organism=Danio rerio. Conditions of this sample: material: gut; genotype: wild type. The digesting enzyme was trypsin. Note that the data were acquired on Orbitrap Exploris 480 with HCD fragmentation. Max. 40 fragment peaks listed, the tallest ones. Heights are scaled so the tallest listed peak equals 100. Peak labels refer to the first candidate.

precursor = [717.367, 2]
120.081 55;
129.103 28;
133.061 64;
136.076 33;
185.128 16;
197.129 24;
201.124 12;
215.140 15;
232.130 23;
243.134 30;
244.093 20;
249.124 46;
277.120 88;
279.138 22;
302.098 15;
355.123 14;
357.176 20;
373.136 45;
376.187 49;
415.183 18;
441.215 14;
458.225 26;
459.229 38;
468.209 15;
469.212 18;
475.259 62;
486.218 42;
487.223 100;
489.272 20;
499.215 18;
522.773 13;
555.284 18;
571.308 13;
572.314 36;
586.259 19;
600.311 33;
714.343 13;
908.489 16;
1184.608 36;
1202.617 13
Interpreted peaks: {"y1 +N": 133.06, "y2 +V": 232.13, "b2 +FE": 277.12, "b3 +V": 376.19, "b4 +L": 489.27, "b9++": 522.77, "b11 +AS": 1202.62, "b11-H2O": 1184.61, "a2": 249.12, "int. PTDNA": 499.22, "imm. F": 120.08}
Possible sequences:
#1 FEVLKPTDNASVN 99%
PTMs: none
Calculated mass: 1432.7198 Da
Backbone bonds with an ion: 6 of 12
From protein: Carotenoid-cleaving dioxygenase, mitochondrial (bco2a, F1QU45)
Location: 161-173
Taxon: Danio rerio
Peptide ends: one end was not made by the enzyme